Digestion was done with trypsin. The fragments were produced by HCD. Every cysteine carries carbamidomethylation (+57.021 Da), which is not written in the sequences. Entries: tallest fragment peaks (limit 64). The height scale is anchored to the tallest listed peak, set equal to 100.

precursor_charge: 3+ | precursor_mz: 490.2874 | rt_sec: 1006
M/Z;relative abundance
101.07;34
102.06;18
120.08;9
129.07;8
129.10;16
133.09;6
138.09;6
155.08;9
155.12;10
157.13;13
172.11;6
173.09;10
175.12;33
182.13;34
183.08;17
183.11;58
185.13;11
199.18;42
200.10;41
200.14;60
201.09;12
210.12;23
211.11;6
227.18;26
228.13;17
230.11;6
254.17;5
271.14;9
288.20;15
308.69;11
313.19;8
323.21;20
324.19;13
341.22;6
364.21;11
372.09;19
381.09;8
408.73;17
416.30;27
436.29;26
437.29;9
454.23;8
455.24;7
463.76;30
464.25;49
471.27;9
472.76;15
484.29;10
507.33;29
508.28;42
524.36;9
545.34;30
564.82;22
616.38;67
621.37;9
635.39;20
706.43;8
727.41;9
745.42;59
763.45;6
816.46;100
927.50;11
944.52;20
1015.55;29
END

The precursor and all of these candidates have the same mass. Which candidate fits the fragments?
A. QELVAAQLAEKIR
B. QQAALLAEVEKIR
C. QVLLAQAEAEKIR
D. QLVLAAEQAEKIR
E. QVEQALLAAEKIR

Answer: C
b and y ions matched to peaks: 6 for A, 4 for B, 17 for C, 12 for D and 8 for E.

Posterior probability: 0.99
Identified fragments:
y_7 816.46
y_5 616.38
a_2 200.14
y_6 745.42
y_8-NH3 2+ 464.25
int(LL-CO) 199.18
y_9 2+ 508.28
int(AQ) 200.10
a_1 101.07
y_1 175.12
y_4 545.34
y_8-H2O 2+ 463.76
y_9 1015.55
b_5-H2O 507.33
y_3 416.30
int(LL) 227.18
b_4-H2O 436.29
b_2-H2O 210.12
y_10 2+ 564.82
y_8 944.52
b_3-H2O 323.21
b_6-H2O 635.39
Imm-E 102.06
int(AE-H2O) 183.08
y_7 2+ 408.73
b_2 228.13
y_2 288.20
y_8 2+ 472.76
b_3-NH3 324.19
int(LA-CO) 157.13
int(AE) 201.09
y_5 2+ 308.69
y_6-H2O 2+ 364.21
int(LA) 185.13
y_8-NH3 927.50
prec-H2O 3+ 484.29
int(AE-CO) 173.09
y_11 2+ 621.37
int(AQA) 271.14
y_6-H2O 727.41
b_7-H2O 706.43
int(LAQ) 313.19
b_2-NH3 211.11
b_3 341.22
int(AQ-CO) 172.11